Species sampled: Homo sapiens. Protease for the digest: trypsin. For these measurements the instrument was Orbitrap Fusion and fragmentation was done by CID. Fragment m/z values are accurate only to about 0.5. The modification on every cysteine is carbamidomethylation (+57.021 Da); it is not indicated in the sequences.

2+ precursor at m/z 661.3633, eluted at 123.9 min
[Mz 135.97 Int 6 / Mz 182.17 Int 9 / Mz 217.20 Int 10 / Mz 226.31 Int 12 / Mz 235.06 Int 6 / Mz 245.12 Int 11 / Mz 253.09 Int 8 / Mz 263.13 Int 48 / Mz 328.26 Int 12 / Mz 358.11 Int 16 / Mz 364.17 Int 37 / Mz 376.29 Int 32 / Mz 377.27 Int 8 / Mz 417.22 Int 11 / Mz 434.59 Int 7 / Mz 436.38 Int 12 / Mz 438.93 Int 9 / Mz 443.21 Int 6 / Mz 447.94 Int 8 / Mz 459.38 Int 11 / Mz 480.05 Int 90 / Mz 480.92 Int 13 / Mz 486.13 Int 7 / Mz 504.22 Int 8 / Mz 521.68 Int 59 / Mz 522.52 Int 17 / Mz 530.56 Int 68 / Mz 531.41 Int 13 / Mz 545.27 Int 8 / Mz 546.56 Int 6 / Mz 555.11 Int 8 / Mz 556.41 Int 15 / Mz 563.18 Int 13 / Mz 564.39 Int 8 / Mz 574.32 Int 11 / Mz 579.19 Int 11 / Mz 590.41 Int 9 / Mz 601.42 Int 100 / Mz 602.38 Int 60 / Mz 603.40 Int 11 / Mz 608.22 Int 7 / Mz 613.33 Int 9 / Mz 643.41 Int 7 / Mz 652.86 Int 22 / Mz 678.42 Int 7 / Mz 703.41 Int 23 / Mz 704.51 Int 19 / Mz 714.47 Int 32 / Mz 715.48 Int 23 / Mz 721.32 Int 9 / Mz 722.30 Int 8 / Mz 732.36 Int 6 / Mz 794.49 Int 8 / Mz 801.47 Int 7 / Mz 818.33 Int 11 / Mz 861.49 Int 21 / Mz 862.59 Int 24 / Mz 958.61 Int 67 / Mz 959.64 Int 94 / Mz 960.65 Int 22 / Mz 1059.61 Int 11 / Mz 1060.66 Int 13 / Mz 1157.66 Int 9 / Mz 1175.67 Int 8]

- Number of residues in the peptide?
  11 residues.

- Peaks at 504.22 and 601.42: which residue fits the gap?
  Delta = 97.20; match: proline (P) (residue mass 97.05).

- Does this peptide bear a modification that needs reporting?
  None to report.

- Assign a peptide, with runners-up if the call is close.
  * FDTPFLPKPLF (confident)

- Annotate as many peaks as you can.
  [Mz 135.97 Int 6 [none] / Mz 182.17 Int 9 [none] / Mz 217.20 Int 10 [none] / Mz 226.31 Int 12 [none] / Mz 235.06 Int 6 [a2] / Mz 245.12 Int 11 [b2-H2O] / Mz 253.09 Int 8 [none] / Mz 263.13 Int 48 [b2] / Mz 328.26 Int 12 [none] / Mz 358.11 Int 16 [none] / Mz 364.17 Int 37 [b3] / Mz 376.29 Int 32 [y3] / Mz 377.27 Int 8 [y3 13C] / Mz 417.22 Int 11 [none] / Mz 434.59 Int 7 [none] / Mz 436.38 Int 12 [none] / Mz 438.93 Int 9 [none] / Mz 443.21 Int 6 [b4-H2O] / Mz 447.94 Int 8 [none] / Mz 459.38 Int 11 [none] / Mz 480.05 Int 90 [y8²⁺] / Mz 480.92 Int 13 [none] / Mz 486.13 Int 7 [none] / Mz 504.22 Int 8 [y4] / Mz 521.68 Int 59 [none] / Mz 522.52 Int 17 [none] / Mz 530.56 Int 68 [y9²⁺] / Mz 531.41 Int 13 [none] / Mz 545.27 Int 8 [none] / Mz 546.56 Int 6 [none] / Mz 555.11 Int 8 [none] / Mz 556.41 Int 15 [none] / Mz 563.18 Int 13 [none] / Mz 564.39 Int 8 [none] / Mz 574.32 Int 11 [none] / Mz 579.19 Int 11 [none] / Mz 590.41 Int 9 [none] / Mz 601.42 Int 100 [y5] / Mz 602.38 Int 60 [none] / Mz 603.40 Int 11 [none] / Mz 608.22 Int 7 [b5] / Mz 613.33 Int 9 [none] / Mz 643.41 Int 7 [none] / Mz 652.86 Int 22 [none] / Mz 678.42 Int 7 [none] / Mz 703.41 Int 23 [b6-H2O] / Mz 704.51 Int 19 [none] / Mz 714.47 Int 32 [y6] / Mz 715.48 Int 23 [none] / Mz 721.32 Int 9 [b6] / Mz 722.30 Int 8 [none] / Mz 732.36 Int 6 [none] / Mz 794.49 Int 8 [none] / Mz 801.47 Int 7 [b7-NH3] / Mz 818.33 Int 11 [b7] / Mz 861.49 Int 21 [y7] / Mz 862.59 Int 24 [none] / Mz 958.61 Int 67 [y8] / Mz 959.64 Int 94 [none] / Mz 960.65 Int 22 [none] / Mz 1059.61 Int 11 [y9] / Mz 1060.66 Int 13 [none] / Mz 1157.66 Int 9 [y10-NH3] / Mz 1175.67 Int 8 [none]]

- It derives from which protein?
  Ribosomal RNA processing protein 1 homolog B (RRP1B, Q14684), residues 645 to 655.

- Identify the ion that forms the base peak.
  What appears at m/z 601.42 is y5, namely the last 5 residues (PKPLF), charge 1+.